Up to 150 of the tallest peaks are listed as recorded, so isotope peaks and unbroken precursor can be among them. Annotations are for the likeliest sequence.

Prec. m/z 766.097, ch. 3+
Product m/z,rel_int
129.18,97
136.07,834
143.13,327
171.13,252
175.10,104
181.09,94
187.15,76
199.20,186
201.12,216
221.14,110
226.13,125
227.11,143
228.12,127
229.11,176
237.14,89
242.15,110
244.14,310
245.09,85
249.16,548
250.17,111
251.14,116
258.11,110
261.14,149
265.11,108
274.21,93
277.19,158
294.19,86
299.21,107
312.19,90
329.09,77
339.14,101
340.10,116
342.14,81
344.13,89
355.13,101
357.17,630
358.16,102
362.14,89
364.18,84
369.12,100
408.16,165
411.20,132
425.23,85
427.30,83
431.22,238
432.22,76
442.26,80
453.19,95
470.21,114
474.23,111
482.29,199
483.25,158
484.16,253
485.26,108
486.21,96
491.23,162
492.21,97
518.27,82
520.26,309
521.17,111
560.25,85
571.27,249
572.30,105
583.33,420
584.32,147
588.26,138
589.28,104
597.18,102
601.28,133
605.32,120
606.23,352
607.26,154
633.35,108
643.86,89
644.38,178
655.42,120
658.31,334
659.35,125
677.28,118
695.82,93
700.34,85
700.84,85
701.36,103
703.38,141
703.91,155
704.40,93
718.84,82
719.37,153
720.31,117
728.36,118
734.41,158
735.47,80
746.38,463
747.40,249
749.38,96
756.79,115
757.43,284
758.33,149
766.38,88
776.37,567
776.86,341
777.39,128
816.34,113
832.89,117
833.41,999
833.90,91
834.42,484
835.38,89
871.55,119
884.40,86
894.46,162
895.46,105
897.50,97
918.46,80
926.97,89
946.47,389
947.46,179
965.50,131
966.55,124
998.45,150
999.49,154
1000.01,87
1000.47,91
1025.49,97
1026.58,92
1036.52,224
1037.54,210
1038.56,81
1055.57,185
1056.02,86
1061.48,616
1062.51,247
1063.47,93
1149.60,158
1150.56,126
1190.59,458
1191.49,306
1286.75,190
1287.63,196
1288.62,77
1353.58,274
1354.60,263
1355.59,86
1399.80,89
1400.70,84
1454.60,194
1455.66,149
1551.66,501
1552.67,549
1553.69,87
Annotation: y6-H2O at 583.33, y7 at 658.31, a2 at 143.13, y2-NH3 at 244.14, y8 at 757.43, b2 at 171.13, y4 at 431.22, y11 at 1036.52, y13 at 1286.75, y9 at 894.46, y12 at 1149.60, y19 2+ at 999.49, y8 isotope at 758.33, y2 at 261.14, y6-H2O isotope at 584.32, y6 at 601.28, b4-NH3 at 411.20, y10 at 965.50, y12 isotope at 1150.56, y7 isotope at 659.35, b3 at 299.21, y9 isotope at 895.46, b8 at 897.50, y13 2+ at 643.86, y14 at 1399.80, y14 2+ at 700.34, y14 isotope at 1400.70, y4 isotope at 432.22
Candidate peptides:
- AVQEQDIIIHLAAHVGGIGLNK, secure, 99%
Modifications: none
Intensity explained: 19%
Backbone bonds with an ion: 13 of 21
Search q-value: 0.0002
Protein: GDP-L-fucose synthase (fcl, Q118X7)
Measured neutral mass: 2295.269 Da

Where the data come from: Sample organism: Trichodesmium erythraeum IMS101. Recorded for this sample: strain: IMS101. The sample was digested using trypsin. Which instrument? Orbitrap Fusion. MS2 resolution: low (0.5 m/z tolerance).